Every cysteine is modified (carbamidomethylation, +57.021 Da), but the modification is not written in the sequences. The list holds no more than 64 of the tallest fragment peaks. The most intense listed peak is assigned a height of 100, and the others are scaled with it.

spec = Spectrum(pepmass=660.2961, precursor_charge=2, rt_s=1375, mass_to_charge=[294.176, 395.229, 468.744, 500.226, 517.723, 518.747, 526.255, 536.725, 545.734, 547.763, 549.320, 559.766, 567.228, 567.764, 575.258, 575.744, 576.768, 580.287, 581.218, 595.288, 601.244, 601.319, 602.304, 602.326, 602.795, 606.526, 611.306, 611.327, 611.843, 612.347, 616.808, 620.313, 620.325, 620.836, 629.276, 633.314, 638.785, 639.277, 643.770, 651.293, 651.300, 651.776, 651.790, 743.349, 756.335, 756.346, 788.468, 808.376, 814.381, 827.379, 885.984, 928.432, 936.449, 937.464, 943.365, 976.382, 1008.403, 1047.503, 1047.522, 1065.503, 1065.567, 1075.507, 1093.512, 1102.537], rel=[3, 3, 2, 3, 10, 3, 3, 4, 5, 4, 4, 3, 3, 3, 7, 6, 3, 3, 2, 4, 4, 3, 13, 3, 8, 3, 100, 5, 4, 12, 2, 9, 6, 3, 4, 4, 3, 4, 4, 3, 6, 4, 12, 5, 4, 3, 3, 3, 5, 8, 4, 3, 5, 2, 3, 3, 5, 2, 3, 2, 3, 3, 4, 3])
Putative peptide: LGDMRNS[Phospho]ATFK (prob. 99%)
Modified residues: phosphorylation on S7 | Calculated monoisotopic mass: 1318.5741 Da | Mass error: +2.7 ppm | Explained intensity: 40% | Species: Homo sapiens | Observed mass: 1318.578 Da | Order not shown by the fragments: L1-D3, M4-A8, F10-K11
Labelled peaks: y2 +FK (294.176); y3 +T (395.229); y8(2+) (517.723); y8-H3PO4(2+) (468.744); y9-H3PO4(2+) (526.255); b7-H3PO4 (756.346); b8-H3PO4 (827.379); b9-H3PO4 (928.432); b9-H2O (1008.403); b10-H3PO4 (1075.507); p-H3PO4(2+) (611.306); p-H2O(2+) (651.293); p-NH3(2+) (651.776)

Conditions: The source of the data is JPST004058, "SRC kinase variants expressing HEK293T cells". In terms of species, the sample is from Homo sapiens. The sample: strain: HEK293T; material: cell lysate; extract: TiO2 phosphopeptide enrichment. The enzyme used for digestion was trypsin.